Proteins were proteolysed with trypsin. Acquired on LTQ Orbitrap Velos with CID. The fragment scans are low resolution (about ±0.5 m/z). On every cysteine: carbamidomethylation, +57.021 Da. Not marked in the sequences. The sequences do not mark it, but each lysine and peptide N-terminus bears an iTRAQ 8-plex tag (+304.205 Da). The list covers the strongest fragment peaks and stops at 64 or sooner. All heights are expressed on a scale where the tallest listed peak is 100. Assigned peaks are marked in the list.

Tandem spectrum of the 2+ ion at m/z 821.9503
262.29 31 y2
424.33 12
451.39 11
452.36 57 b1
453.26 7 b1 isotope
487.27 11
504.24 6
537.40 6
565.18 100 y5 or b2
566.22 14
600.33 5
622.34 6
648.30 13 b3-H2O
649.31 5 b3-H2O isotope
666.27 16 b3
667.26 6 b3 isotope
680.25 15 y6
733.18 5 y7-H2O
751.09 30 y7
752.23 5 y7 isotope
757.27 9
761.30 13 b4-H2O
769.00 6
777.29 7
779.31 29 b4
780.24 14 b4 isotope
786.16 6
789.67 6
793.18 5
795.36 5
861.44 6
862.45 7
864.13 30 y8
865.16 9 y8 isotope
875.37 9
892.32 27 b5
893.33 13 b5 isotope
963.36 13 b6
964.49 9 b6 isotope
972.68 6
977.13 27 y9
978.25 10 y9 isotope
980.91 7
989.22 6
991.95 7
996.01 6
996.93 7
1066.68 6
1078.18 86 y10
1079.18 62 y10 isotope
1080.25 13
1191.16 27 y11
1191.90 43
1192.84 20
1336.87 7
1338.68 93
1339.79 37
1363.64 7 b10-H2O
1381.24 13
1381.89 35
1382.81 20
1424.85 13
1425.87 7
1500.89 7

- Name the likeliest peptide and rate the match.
  FITLLADTSDSR [99%]

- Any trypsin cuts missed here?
  None.

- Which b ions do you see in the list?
  b1, b3, b4, b5 and b6.

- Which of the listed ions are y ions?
  y2, y6, y7, y8, y9, y10 and y11.

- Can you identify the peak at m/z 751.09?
  m/z 751.09, ion y7, the last 7 residues (ADTSDSR), charge 1+.